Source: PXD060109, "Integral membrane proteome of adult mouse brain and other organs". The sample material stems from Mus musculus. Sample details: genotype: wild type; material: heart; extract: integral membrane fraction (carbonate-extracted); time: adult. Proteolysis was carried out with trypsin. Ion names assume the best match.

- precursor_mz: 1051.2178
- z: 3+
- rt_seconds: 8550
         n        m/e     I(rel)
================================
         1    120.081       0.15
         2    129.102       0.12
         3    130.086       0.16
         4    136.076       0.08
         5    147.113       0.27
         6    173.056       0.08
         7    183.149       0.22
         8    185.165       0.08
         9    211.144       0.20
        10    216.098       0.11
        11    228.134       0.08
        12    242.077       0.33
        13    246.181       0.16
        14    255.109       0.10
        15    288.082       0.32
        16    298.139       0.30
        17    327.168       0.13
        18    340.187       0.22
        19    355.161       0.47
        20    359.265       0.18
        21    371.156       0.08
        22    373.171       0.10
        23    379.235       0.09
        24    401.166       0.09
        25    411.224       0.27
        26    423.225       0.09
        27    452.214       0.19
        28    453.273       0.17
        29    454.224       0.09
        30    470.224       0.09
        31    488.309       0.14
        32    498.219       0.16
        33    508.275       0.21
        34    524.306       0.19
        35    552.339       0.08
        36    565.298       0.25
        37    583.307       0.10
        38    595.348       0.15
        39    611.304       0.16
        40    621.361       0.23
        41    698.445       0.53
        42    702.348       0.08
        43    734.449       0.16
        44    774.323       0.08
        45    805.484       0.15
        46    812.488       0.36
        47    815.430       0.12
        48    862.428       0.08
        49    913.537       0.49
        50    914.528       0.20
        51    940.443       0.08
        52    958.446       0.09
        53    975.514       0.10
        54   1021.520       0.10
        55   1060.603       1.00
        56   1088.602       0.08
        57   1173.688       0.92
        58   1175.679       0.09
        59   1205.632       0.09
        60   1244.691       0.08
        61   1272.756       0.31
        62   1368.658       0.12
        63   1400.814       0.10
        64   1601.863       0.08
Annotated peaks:
y1	147.113
y2	246.181
y3	359.265
y4	488.309
y6	698.445
y7	812.488
y8	913.537
y9	1060.603
y10	1173.688
y11	1272.756
y12	1400.814
b2	173.056
b4	373.171
b5	470.224
b6	583.307
y1-H2O	129.102
y1-NH3	130.086
b3-H2O	242.077
b4-H2O	355.161
b5-H2O	452.214
b6-H2O	565.298
b9-H2O	862.428
b10-H2O	975.514
b11-H2O	1088.602
IP-CO internal	183.149
IP internal	211.144
TN internal	216.098
QV internal	228.134
PAE internal	298.139
PLE internal	340.187
PLPA internal	379.235
LPAE internal	411.224
PLEI internal	453.273
PLPAE internal	508.275
PAEIL internal	524.306
PLEIV internal	552.339
PAEILA internal	595.348
PLPAEI internal	621.361
imm. F	120.081
Best match: DGSIPLPAEILAGGC[Carbamidomethyl]AGGS[Formyl]QVIFTNPLEIVK - possible
Precursor neutral mass: 3150.632 Da